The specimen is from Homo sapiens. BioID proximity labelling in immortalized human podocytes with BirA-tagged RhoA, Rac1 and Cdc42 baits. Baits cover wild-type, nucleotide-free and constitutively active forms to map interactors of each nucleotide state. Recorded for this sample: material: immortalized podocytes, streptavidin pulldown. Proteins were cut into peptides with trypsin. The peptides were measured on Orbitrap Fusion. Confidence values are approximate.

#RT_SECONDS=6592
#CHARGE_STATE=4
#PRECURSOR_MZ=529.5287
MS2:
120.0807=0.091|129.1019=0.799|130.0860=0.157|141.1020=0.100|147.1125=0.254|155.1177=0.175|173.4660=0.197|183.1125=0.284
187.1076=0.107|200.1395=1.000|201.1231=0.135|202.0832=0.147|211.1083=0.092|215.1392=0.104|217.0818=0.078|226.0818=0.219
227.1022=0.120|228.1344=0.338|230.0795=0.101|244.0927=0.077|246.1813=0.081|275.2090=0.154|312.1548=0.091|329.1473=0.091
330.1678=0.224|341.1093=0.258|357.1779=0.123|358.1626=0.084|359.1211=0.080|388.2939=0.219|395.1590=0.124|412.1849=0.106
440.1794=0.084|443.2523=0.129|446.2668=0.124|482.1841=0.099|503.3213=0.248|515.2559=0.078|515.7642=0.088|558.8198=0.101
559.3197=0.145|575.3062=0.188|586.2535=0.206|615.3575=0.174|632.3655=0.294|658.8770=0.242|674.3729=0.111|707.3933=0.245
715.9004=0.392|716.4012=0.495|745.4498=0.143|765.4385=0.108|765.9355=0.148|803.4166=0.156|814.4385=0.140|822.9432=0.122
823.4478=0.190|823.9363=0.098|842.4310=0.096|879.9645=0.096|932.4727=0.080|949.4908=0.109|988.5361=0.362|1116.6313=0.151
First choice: NLENDVNSLKDQLEDLKK
Confidence: 99%
Formula: C89H151N25O34 | Monoisotopic mass: 2114.0855 Da | Error: +0.1 ppm | Share of listed intensity explained: 69% | Protein's organism: Homo sapiens | Observed mass: 2114.086 Da
Peak assignments: 129.1019: y1-H2O, 130.0860: y1-NH3, 147.1125: y1, 200.1395: a2, 202.0832: NS internal, 211.1083: b2-NH3, 226.0818: EN-H2O internal, 228.1344: b2, 230.0795: ND internal, 244.0927: EN internal, 275.2090: y2, 329.1473: NDV internal, 341.1093: END-H2O internal, 357.1779: b3, 358.1626: LED internal, 359.1211: END internal, 388.2939: y3, 503.3213: y4, 558.8198: y9^2, 586.2535: b5, 615.3575: y10^2, 632.3655: y5, 658.8770: y11^2, 707.3933: y12-NH3^2, 715.9004: y12^2, 716.4012: y12^2 M+1, 745.4498: y6, 765.4385: y13^2, 765.9355: y13^2 M+1, 814.4385: y14-NH3^2, 822.9432: y14^2, 823.4478: y14^2 M+1, 879.9645: y15^2, 988.5361: y8, 1116.6313: y9
Apparently also in the isolation window: LSELLPEEVEAEVK, charge 3, m/z 528.95; its peaks: 201.1231: b2, 246.1813: y2, 330.1678: b3, 443.2523: b4, 446.2668: y4, 575.3062: y5, 674.3729: y6, 803.4166: y7